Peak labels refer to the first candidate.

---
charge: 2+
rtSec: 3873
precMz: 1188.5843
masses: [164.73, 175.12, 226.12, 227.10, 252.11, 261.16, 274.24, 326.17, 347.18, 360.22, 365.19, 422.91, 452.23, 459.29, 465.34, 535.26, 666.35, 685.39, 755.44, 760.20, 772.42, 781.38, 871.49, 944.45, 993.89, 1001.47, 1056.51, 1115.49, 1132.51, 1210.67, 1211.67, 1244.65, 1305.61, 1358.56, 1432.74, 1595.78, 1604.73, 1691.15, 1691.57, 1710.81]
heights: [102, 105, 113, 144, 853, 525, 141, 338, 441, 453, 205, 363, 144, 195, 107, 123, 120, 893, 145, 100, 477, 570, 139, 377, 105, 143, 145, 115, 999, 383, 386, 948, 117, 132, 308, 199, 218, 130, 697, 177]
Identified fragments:
261.16,y2 +NK
360.22,y3 +V
459.29,y4 +V
685.39,y6 +PE
772.42,y7 +S
871.49,y8 +V
1244.65,y11 +PEF
1432.74,y13 +GM
1595.78,y14 +Y
1710.81,y15 +D
252.11,b2 +HN
365.19,b3 +L
452.23,b4 +S
666.35,b6 +TL
781.38,b7 +D
944.45,b8 +Y
1001.47,b9 +G
1132.51,b10 +M
1604.73,b14
347.18,b3-H2O
535.26,b5-H2O
1115.49,b10-NH3
227.10,int. PE
326.17,int. PEV
Sequence: HNLSTLDYGMPEFVSPEVVNK 0.99
PTMs: none; Formula: C106H162N26O34S; Matched intensity: 74%; Backbone bonds with an ion: 14 of 20; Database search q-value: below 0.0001; From protein: Protein Obscurin (Obsc, A8DYP0); Protein positions: 3336-3356; Organism: Drosophila melanogaster; Observed mass: 2375.154 Da

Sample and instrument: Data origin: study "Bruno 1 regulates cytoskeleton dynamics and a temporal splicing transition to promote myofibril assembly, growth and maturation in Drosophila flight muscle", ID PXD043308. The sample originates from Drosophila melanogaster. Conditions of this sample: material: flight muscle. Protease: trypsin. Instrument = Q Exactive HF; fragmentation = HCD.